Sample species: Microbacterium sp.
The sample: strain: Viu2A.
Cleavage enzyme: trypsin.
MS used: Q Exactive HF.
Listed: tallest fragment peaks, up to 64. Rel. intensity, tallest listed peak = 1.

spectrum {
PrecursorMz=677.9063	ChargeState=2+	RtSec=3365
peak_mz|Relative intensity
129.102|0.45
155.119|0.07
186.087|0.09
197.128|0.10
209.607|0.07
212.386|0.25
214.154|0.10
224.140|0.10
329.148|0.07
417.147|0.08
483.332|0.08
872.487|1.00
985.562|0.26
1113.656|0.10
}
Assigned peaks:
214.154: a(2)
224.140: b(2)-H2O
483.332: b(4)
872.487: y(8)
985.562: y(9)
1113.656: y(10)
Top candidate: QLKLPESTVIAR
Reliability: 90%
PTMs: none | Formula: C60H107N17O18 | Precursor error: +0.0 ppm | Backbone bonds with an ion: 3 of 11 | Neutral mass: 1353.798 Da